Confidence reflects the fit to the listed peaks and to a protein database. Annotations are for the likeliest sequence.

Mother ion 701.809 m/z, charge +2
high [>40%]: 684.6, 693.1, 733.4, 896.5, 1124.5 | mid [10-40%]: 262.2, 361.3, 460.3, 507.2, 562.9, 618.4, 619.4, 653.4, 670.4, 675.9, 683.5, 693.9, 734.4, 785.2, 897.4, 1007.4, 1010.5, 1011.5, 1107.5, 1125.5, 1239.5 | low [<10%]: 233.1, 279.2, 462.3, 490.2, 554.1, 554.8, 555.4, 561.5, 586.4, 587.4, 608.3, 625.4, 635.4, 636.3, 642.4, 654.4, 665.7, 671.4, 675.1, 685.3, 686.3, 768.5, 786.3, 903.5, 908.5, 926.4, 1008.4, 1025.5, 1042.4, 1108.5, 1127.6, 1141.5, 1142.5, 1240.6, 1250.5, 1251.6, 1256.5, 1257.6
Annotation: 262.2 y2+ +DK; 361.3 y3+ +V; 460.3 y4+ +V; 561.5 y5+ +T; 618.4 y6+ +G; 733.4 y7+ +D; 896.5 y8+ +Y; 1010.5 y9+ +N; 1124.5 y10+ +N; 562.9 y10++; 1239.5 y11+ +D; 279.2 b2+ +YD; 507.2 b4+ +NN; 670.4 b5+ +Y; 785.2 b6+ +D; 1042.4 b9+ +GTV; 1141.5 b10+ +V; 1256.5 b11+ +D; 1107.5 y10-NH3+; 490.2 b4-NH3+; 653.4 b5-NH3+; 926.4 b8-NH3+; 1025.5 b9-NH3+; 642.4 a5+; 693.1 prec-H2O++; 619.4 y6+ isotope; 654.4 b5-NH3+ isotope; 671.4 b5+ isotope; 734.4 y7+ isotope; 786.3 b6+ isotope; 897.4 y8+ isotope; 1011.5 y9+ isotope; 1108.5 y10-NH3+ isotope; 1125.5 y10+ isotope; 1240.6 y11+ isotope; 1257.6 b11+ isotope
Sequences that fit:
1. YDNNYDGTVVDK (0.99)
Modifications: none; Calculated mass: 1401.6048 Da; Share of listed intensity explained: 72%; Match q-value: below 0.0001

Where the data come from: The study covers Bathymodiolus thermophilus and Bathymodiolus azoricus. Proteins were proteolysed with trypsin. MS2 resolution: low (0.5 m/z tolerance).